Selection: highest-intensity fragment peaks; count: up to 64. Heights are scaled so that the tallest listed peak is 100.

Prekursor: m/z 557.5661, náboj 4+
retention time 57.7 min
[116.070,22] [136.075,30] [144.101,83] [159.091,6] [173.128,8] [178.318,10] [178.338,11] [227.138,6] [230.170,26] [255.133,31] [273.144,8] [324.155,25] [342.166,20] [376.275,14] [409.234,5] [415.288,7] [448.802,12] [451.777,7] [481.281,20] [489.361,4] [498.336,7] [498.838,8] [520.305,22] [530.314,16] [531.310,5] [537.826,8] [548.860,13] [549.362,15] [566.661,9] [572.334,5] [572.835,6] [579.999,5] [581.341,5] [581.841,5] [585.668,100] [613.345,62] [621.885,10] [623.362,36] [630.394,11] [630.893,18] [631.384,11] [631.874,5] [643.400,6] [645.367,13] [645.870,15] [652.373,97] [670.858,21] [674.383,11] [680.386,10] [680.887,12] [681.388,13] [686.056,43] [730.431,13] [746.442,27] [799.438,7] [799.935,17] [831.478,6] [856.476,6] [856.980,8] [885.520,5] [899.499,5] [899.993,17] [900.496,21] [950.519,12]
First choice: (tmt)-VTSLGK(lac)DWHRPC(cam)LK(tmt) - more likely than not
Observed mass: 2226.235 Da
Marked peaks:
| m/z | ion |
|---|---|
| 613.345 | y7++ |
| 746.442 | y4 |
| 230.170 | whole tag |
| 520.305 | y6++ |
| 670.858 | y8++ |
| 376.275 | y1 |
| 630.394 | b4 |
| 631.384 | y3-H2O |
| 451.777 | y5++ |
| 799.438 | y10++ |
| 159.091 | immonium W |
| 409.234 | y7+++ |
| 885.520 | y5-NH3 |
| 489.361 | y2 |

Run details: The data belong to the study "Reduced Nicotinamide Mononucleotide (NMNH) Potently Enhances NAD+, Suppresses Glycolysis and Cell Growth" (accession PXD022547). Species: Homo sapiens. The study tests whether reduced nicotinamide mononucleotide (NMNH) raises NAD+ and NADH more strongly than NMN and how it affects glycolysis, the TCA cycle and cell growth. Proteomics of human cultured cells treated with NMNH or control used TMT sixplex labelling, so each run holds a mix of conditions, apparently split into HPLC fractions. Recorded for this sample: material: cultured cells. Digestion protease: trypsin. Spectra were recorded on Orbitrap Fusion Lumos using HCD fragmentation.